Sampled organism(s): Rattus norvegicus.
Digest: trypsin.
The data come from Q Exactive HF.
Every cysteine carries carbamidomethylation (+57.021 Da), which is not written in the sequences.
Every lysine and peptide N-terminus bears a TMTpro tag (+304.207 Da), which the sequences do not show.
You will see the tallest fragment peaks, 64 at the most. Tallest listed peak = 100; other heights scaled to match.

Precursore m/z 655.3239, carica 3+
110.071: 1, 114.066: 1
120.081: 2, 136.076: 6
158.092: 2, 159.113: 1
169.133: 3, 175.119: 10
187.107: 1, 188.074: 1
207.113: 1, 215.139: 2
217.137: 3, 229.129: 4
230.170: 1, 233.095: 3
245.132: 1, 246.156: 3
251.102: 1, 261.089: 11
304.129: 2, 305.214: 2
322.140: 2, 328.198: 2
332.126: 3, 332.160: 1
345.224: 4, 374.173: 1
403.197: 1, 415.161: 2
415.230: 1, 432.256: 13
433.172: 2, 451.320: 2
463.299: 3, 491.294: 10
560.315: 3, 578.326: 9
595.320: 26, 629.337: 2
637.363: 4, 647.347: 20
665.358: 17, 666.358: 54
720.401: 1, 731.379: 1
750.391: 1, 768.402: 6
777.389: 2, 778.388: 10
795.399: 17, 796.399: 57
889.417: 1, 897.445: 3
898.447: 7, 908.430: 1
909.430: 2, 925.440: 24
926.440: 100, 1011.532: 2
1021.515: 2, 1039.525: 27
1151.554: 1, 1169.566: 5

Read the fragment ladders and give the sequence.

The neutral mass calculated from the precursor m/z 655.3239 and charge 3+ is 1962.950 Da.

y series, C-terminal residue first, counted from water plus a proton (19.018):
y1 175.119: +156.101 = R
y2 246.156: +71.037 = A
y3 345.224: +99.068 = V
y4 432.256: +87.032 = S
y5 595.320: +163.064 = Y
y6 666.358: +71.038 = A
y7 795.399: +129.041 = E
y8 926.440: +131.041 = M
y9 1039.525: +113.085 = L/I
Step from the final y ion to the whole peptide (MH+): 924.43 = residues left unassigned

b ions, from the N-terminus, starting at a proton (1.007):
b1 491.294: +490.287 = W with the terminal +304.21
b2 578.326: +87.032 = S
b3 665.358: +87.032 = S
b4 796.399: +131.041 = M
b5 925.440: +129.041 = E
b7 1169.566: +244.126 = a gap that fits F + P, or L/I + M (order open)

The peptide in the match is WSSMEIMEAYSVAR, at 1962.950 Da by calculation. The mass differences alone cannot distinguish L from I.

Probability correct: 0.99
Explained peaks: 136.08 imm(Y), 158.09 y1-17, 159.11 internal SV-28, 175.12 y1, 187.11 internal SV, 217.14 internal IM-28, 229.13 y2-17, 233.10 internal ME-28, 245.13 internal IM, 246.16 y2, 251.10 internal YS, 261.09 internal ME, 304.13 internal AYS-18, 305.21 tag ion, 322.14 internal AYS, 328.20 y3-17, 332.13 internal MEA, 345.22 y3, 374.17 internal MEI, 415.23 y4-17, 432.26 y4, 463.30 a1, 491.29 b1, 560.32 b2-18, 578.33 b2, 595.32 y5, 637.36 a3, 647.35 b3-18, 665.36 b3, 666.36 y6, 768.40 a4, 777.39 y7-18, 778.39 b4-18, 795.40 y7, 796.40 b4, 897.45 a5, 908.43 y8-18, 925.44 b5, 926.44 y8, 1021.52 y9-18, 1039.53 y9, 1151.55 b7-18, 1169.57 b7